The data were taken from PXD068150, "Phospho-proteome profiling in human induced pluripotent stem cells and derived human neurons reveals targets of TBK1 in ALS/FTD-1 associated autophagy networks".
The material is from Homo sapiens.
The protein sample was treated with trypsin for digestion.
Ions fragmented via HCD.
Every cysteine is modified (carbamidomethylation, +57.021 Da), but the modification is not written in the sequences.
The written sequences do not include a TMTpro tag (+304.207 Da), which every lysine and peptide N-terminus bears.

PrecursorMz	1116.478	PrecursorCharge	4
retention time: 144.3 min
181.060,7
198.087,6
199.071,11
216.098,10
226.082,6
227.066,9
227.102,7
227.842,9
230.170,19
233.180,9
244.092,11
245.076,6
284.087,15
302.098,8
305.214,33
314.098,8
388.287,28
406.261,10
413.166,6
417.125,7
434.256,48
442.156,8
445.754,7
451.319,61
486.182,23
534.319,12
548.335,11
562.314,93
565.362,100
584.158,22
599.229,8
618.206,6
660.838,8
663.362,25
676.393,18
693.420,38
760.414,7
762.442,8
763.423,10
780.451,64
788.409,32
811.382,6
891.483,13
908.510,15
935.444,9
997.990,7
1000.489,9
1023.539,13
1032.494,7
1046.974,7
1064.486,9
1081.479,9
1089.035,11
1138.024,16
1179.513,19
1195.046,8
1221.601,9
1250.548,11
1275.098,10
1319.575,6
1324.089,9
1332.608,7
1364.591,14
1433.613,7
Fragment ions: internal QS-H2O 198.087; internal QS 216.098; internal NE-H2O 226.082; internal ED-H2O 227.066; internal PE 227.102; internal NE 244.092; internal ED 245.076; whole tag 305.214; a1+ 406.261; b1+ 434.256; y5-H2O++ 445.754; y1+ 451.319; a2+ 534.319; y2-NH3+ 548.335; b2+ 562.314; y2+ 565.362; internal PEM[+15.9949]ED 618.206; y9-H3PO4++ 660.838; y3-NH3+ 676.393; y3+ 693.420; a4+ 760.414; y4-H2O+ 762.442; y4-NH3+ 763.423; y4+ 780.451; b4+ 788.409; y5-NH3+ 891.483; y5+ 908.510; b5+ 935.444; b12-H3PO4++ 997.990; b6-CH4SO+ 1000.489; y6+ 1023.539; b12++ 1046.974; b6+ 1064.486; b13-H3PO4++ 1081.479; b14-H3PO4++ 1138.024; b7+ 1179.513; b15-H3PO4++ 1195.046; y8-H3PO4+ 1221.601; b8+ 1250.548; y8+ 1319.575; b17-H3PO4++ 1324.089; b9+ 1364.591; b10-H3PO4+ 1433.613
Putative IDs:
#1 EQPEM[+15.9949]EDANS[+79.9663]EKS[+79.9663]INEENGEVS[+79.9663]EDQSQNK 98%
Mods: oxidation on M5, phosphorylation on S10, phosphorylation on S13 and phosphorylation on S22 | Chemical formula: C153[13C]21H282N41[15N]6O80P3S | Monoisotopic mass: 4461.8903 Da | Bond coverage: 16 of 28 | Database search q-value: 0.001 | Source protein: Serine/threonine-protein kinase PRP4 homolog (PRP4K, Q13523) | Position in protein: 11-39 | Observed mass: 4461.883 Da | Order taken from the database: P3-E4, S10-K12, S13-V21, S22-E23